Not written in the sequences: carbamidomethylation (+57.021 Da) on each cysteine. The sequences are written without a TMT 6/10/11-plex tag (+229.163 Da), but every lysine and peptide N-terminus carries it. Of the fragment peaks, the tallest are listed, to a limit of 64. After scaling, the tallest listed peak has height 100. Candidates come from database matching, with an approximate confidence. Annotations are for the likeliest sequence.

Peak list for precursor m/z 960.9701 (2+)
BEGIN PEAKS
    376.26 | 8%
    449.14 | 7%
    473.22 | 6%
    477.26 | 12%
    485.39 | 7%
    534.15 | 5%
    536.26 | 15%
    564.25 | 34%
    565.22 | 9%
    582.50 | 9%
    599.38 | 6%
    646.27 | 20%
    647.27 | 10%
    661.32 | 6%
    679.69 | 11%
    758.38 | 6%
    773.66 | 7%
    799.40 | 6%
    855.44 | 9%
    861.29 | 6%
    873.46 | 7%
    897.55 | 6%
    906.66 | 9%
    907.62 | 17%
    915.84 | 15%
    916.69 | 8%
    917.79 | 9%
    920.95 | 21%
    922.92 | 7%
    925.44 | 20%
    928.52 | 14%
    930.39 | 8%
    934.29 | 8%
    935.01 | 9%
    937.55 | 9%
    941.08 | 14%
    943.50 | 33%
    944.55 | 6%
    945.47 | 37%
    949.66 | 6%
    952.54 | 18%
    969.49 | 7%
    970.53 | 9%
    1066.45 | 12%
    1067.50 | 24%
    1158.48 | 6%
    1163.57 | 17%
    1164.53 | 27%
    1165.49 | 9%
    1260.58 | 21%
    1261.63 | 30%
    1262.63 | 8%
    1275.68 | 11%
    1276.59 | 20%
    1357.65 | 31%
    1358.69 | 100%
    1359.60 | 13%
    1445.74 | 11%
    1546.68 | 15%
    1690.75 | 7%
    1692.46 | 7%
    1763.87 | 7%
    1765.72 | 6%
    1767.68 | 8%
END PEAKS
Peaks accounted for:
* 646.27 = y6
* 969.49 = y9
* 485.39 = y9++
* 1066.45 = y10
* 1163.57 = y11
* 582.50 = y11++
* 1260.58 = y12
* 1357.65 = y13
* 477.26 = b2
* 564.25 = b3
* 661.32 = b4
* 758.38 = b5
* 855.44 = b6
* 1275.68 = b10
* 449.14 = a2
* 536.26 = a3
* 1445.74 = a12
* 565.22 = b3 M+1
* 647.27 = y6 M+1
Suggested sequence: SCSPPPPPPEPTSEGR
How sure: good, 90%
PTMs: only the fixed ones
Molecular formula: C79[13C]4H130N21[15N]O28S
Precursor mass error: +0.3 ppm
Intensity explained: 29%
Cleavages seen: 7 of 15
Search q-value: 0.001
Protein match: Breast carcinoma-amplified sequence 1 homolog (Bcas1, Q80YN3)
Organism: Mus musculus
Neutral mass: 1919.926 Da
Order taken from the database: S1-C2, P8-E10, P11-R16

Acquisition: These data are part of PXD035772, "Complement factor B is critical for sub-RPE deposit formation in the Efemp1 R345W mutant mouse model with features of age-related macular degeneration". The material is from Mus musculus. Digest: trypsin. Which instrument and fragmentation? Orbitrap Fusion Lumos and CID. Low-resolution MS/MS; allow 0.5 m/z on fragment masses.